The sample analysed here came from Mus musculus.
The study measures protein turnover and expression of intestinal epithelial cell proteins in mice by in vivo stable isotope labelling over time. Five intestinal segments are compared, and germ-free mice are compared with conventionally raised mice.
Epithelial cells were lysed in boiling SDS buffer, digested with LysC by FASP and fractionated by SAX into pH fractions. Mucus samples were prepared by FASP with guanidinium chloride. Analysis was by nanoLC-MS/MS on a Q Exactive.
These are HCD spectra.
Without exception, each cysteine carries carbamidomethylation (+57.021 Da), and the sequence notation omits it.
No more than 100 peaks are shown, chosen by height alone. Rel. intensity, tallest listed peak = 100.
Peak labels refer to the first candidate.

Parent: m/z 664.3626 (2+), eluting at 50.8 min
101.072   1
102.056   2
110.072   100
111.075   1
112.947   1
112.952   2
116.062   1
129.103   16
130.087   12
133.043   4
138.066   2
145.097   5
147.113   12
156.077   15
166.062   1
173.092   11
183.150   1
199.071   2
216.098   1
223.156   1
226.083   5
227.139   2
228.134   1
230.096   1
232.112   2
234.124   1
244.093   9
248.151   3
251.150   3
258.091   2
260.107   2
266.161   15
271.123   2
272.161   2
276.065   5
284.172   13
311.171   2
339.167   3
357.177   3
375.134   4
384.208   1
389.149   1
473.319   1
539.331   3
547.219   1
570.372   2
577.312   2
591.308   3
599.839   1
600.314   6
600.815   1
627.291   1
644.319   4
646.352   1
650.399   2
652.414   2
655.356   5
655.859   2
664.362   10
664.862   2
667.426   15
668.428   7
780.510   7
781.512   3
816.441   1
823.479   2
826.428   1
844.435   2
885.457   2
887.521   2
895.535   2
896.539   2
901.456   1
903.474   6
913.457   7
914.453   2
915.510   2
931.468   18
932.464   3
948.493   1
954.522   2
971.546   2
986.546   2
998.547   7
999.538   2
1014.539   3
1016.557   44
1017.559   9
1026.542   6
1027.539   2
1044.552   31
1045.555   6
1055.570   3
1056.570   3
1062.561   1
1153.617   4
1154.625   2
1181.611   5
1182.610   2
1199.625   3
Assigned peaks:
- 147.113: y(1)
- 284.172: y(2)
- 971.546: y(8)
- 599.839: y(10)²⁺
- 244.093: b(2)
- 357.177: b(3)
- 644.319: b(5)
- 844.435: b(7)
- 931.468: b(8)
- 1044.552: b(9)
- 1181.611: b(10)
- 591.308: b(10)²⁺
- 129.103: y(1)-H2O
- 130.087: y(1)-NH3
- 266.161: y(2)-H2O
- 823.479: y(7)-NH3
- 954.522: y(8)-NH3
- 226.083: b(2)-H2O
- 339.167: b(3)-H2O
- 627.291: b(5)-NH3
- 826.428: b(7)-H2O
- 913.457: b(8)-H2O
- 1026.542: b(9)-H2O
- 102.056: a(1)
- 216.098: a(2)
- 816.441: a(7)
- 903.474: a(8)
- 1016.557: a(9)
- 1153.617: a(10)
- 655.356: parent-H2O²⁺
- 664.362: parent²⁺
- 223.156: LH-CO internal
- 228.134: NI internal
- 251.150: LH internal
- 110.072: Imm-H
- 111.075: Imm-H iso1
- 655.859: parent-H2O²⁺ iso1
- 664.862: parent²⁺ iso1
- 914.453: b(8)-H2O iso1
- 932.464: b(8) iso1
- 1017.559: a(9) iso1
- 1027.539: b(9)-H2O iso1
- 1045.555: b(9) iso1
- 1154.625: a(10) iso1
- 1182.610: b(10) iso1
Best match: ENIMRLSSLHK (99%)
Mods: none; Theoretical neutral mass: 1326.7078 Da; Mass error: +2.1 ppm; Share of listed intensity explained: 70%; Bonds covered: 8 of 10; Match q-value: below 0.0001; Observed mass: 1326.711 Da
Likely interfering peptide: TAVCDIPPRGLK (2+, m/z 663.86): b(2) 173.092, b(3) 272.161, y(4) 473.319, b(5) 547.219, y(5) 570.372, y(6) 667.426, y(7) 780.510, y(8) 895.535, y(9) 1055.570